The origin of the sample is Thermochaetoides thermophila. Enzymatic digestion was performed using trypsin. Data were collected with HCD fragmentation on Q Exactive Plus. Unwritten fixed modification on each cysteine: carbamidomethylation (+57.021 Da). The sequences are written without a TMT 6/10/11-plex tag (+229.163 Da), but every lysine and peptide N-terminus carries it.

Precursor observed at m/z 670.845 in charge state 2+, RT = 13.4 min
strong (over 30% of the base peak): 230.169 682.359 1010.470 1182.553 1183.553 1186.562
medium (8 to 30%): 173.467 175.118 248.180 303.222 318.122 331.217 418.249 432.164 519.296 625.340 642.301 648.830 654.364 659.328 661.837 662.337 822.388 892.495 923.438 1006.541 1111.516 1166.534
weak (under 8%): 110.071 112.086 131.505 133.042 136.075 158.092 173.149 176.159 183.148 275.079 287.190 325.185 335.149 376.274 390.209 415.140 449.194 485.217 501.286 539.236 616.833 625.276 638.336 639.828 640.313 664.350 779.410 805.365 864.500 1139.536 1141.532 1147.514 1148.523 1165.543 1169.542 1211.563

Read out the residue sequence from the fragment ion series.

For precursor m/z 670.845 and charge 2+: neutral mass 1339.675 Da.

y ions, from the C-terminus, starting at water plus a proton (19.018):
y1 175.118: +156.100 = R
y2 335.149: +160.031 = C(+57.02)
y3 449.194: +114.045 = N
y5 659.328: +210.134 = possibly L/I + P (order not shown)
y6 822.388: +163.060 = Y
y7 923.438: +101.050 = T
y8 1010.470: +87.032 = S
End of the y ladder to MH+: 330.21 = T with the terminal +229.16

The b series goes from the N-terminus, and its starting value is a proton (1.007):
b1 331.217: +330.210 = T with the terminal +229.16
b2 418.249: +87.032 = S
b3 519.296: +101.047 = T
b4 682.359: +163.063 = Y
b5 779.410: +97.051 = P
b6 892.495: +113.085 = L/I
b7 1006.541: +114.046 = N
Whole peptide (MH+, less water) minus the last b ion: 316.13 = possibly C(+57.02) + R (order not shown)

With a calculated mass of 1339.676 Da, TSTYPLNCR is the matched peptide. The steps do not tell L from I, so the letters chosen there are not shown by the ladders.

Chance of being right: 0.99
Annotation:
112.086: immonium R-NH3
133.042: immonium C(cam)
136.075: immonium Y
158.092: y1-NH3
175.118: y1
230.169: tag ion
275.079: internal NC
303.222: a1
318.122: y2-NH3
325.185: internal PLN
331.217: b1
335.149: y2
418.249: b2
432.164: y3-NH3
449.194: y3
485.217: internal PLNC
501.286: b3-H2O
519.296: b3
642.301: y5-NH3
654.364: a4
659.328: y5
661.837: precursor-H2O++
662.337: precursor-NH3++
664.350: b4-H2O
682.359: b4
779.410: b5
805.365: y6-NH3
822.388: y6
864.500: a6
892.495: b6
923.438: y7
1006.541: b7
1010.470: y8